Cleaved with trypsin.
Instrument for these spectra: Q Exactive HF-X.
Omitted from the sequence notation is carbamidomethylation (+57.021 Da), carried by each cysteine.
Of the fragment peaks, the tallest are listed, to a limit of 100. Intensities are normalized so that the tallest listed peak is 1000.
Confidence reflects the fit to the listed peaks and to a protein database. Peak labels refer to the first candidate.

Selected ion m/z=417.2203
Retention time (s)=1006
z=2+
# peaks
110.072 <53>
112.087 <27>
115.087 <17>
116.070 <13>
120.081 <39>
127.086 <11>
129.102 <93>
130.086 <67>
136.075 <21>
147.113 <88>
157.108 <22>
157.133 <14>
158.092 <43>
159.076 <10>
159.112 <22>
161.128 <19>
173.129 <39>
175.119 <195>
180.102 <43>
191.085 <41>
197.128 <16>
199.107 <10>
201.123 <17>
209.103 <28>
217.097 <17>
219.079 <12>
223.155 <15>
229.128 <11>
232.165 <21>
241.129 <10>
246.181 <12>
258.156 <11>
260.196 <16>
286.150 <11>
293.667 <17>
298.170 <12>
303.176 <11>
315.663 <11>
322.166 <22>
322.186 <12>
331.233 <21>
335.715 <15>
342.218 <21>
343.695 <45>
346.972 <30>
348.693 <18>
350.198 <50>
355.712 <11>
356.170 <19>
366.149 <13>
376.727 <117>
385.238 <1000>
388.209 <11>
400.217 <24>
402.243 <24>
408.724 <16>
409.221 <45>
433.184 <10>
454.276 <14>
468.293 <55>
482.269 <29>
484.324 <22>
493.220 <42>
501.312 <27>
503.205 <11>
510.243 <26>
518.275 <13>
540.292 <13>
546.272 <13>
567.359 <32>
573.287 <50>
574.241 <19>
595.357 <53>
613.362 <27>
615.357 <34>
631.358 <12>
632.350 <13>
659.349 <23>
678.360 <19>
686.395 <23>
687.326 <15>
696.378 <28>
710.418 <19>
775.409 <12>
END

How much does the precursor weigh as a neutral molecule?
832.426 Da, the result of (m/z minus 1.00728) times 2.

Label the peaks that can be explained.
110.072 → imm. H
120.081 → imm. F
129.102 → y1-H2O
130.086 → y1-NH3
147.113 → y1
191.085 → a2
219.079 → b2
260.196 → y2
331.233 → y3
366.149 → b3
468.293 → y4
503.205 → b4
510.243 → b5-CH4SO
574.241 → b5
615.357 → y5
686.395 → y6
687.326 → b6

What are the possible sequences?
1. M(+15.99)AFHAIK (very high)

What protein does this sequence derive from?
Probable beta-ketoacyl CoA thiolase FadA3 (fadA3, O53422, Mycobacterium tuberculosis), residues 99 to 105.

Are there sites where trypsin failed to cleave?
None present.

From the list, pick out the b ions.
b2, b3, b4, b5 and b6.

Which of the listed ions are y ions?
y1, y2, y3, y4, y5 and y6.